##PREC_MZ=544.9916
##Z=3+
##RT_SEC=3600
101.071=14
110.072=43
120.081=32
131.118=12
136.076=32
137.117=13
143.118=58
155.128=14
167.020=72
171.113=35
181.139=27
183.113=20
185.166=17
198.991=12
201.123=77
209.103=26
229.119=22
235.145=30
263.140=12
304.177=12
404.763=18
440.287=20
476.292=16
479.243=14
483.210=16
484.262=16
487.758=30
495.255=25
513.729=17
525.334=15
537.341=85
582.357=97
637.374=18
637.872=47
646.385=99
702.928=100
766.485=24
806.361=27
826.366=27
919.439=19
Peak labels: y1 +R[+6.0201] 181.139, y4 +PPT 476.292, y7++ +GIR[+6.0201] 404.763, y9++ +QL 525.334, y10++ +N 582.357, y11++ +Q 646.385, y12++ +L 702.928, b2 +EV 229.119, y11-H2O++ 637.374, y11-NH3++ 637.872, a2 201.123, internal LG-CO 143.118, internal LG 171.113, imm Q 101.071
First choice: EVLQNQLGIR[+6.0201]PPTR[+6.0201]
How sure: very strong, 99%
Chemical formula: C58[13C]12H121N23O21; Precursor mass error: +1.2 ppm; Bond coverage: 7 of 13; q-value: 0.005; Source protein: E3 ubiquitin-protein ligase HUWE1 (HUWE1, Q7Z6Z7); Location: 2983-2996

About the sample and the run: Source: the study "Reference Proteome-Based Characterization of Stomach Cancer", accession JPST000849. The origin of the sample is Homo sapiens. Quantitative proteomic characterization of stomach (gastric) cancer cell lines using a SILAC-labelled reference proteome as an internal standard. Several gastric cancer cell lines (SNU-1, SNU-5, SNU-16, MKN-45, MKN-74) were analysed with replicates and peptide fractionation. Conditions of this sample: strain: SNU-1; material: cells; health: stomach cancer; fraction: fraction 7. Proteins were digested with trypsin. Recorded with HCD fragmentation (instrument: Q Exactive).